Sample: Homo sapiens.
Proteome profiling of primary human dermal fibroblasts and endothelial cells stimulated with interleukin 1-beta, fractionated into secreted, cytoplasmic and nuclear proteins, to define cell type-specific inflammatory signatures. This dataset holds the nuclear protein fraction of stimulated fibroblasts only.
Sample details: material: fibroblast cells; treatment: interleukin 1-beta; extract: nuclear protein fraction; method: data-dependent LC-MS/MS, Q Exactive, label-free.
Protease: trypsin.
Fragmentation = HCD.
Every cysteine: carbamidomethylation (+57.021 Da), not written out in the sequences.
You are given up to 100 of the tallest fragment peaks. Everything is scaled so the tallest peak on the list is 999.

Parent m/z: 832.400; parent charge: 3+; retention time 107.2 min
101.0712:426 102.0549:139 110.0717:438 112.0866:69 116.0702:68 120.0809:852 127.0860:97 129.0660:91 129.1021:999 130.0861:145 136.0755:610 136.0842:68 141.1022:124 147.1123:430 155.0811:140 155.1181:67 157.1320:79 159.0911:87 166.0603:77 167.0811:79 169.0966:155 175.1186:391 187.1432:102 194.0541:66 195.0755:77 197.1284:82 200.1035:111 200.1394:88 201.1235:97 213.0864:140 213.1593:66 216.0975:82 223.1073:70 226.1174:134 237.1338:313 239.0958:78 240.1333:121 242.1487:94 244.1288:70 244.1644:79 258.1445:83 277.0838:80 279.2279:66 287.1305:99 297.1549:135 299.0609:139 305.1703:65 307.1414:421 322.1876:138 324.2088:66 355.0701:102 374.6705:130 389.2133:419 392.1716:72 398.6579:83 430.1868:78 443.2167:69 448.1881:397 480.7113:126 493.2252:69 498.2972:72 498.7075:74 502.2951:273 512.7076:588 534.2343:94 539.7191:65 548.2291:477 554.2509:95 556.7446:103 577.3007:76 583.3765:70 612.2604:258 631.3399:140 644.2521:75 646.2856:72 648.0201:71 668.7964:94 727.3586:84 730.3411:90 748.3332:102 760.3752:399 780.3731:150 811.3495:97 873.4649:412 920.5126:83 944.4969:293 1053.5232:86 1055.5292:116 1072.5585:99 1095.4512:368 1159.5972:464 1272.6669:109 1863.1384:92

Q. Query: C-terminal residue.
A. K = lysine.

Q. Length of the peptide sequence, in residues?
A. 23 amino acid residues.

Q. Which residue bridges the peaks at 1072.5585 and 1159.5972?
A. Difference 87.0387, in line with serine (S) (residue mass 87.0320).

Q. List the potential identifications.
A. {"VHSHSAEM(ox)EAQLSQALEELGGQK": 0.99}

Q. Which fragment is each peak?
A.
mz,ion
101.0712,imm Q
102.0549,imm E
110.0717,imm H
129.1021,y1-18
130.0861,y1-17
147.1123,y1
200.1035,int(AQ)
201.1235,int(LS)
216.0975,int(SQ)
237.1338,b2
242.1487,int(QL)
258.1445,y2-17
277.0838,int(EM(ox))
374.6705,b7^2
389.2133,y4
443.2167,b4-18
448.1881,b8^2
502.2951,y5
512.7076,b9^2
548.2291,b10^2
612.2604,b11^2
631.3399,y6
668.7964,b12^2
748.3332,b7
760.3752,y7
873.4649,y8
944.4969,y9
1055.5292,y10-17
1072.5585,y10
1095.4512,b10
1159.5972,y11
1272.6669,y12

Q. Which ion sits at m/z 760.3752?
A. The ion at m/z 760.3752 is y7, corresponding to the last 7 residues (EELGGQK), charge 1+.

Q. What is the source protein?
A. Mitotic spindle assembly checkpoint protein MAD1 (MAD1L1, Q9Y6D9), residues 445 to 467.

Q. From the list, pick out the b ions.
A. b2, b7, b8, b9, b10, b11 and b12.